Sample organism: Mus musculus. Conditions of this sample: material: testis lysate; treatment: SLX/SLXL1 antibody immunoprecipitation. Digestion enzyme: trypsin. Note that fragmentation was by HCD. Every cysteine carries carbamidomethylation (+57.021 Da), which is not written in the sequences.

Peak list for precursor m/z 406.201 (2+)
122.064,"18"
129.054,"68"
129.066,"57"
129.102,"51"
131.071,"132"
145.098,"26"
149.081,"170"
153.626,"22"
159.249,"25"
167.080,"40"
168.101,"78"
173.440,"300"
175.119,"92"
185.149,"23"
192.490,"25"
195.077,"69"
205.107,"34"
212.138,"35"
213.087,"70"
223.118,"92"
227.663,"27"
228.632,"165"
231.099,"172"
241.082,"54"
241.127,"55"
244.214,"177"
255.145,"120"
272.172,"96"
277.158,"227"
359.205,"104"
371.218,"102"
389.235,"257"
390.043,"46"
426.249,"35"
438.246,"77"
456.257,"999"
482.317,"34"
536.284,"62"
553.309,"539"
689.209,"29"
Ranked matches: {"EEPPSPR": "confident, 98%"}
Modifications: none
Molecular formula: C34H54N10O13
Calculated monoisotopic mass: 810.3872 Da
Bonds covered: 5 of 6
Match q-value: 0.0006
Source protein: X-linked retinitis pigmentosa GTPase regulator-interacting protein 1 (Rpgrip1, Q9EPQ2)
Residues: 1100-1106
Protein's organism: Mus musculus
Neutral mass: 810.387 Da
Order not shown by the fragments: none
Ion assignments: 175.119 -> y1, 272.172 -> y2, 359.205 -> y3, 456.257 -> y4, 228.632 -> y4++, 553.309 -> y5, 277.158 -> y5++, 255.145 -> y2-NH3, 438.246 -> y4-H2O, 536.284 -> y5-NH3, 241.082 -> b2-H2O, 231.099 -> a2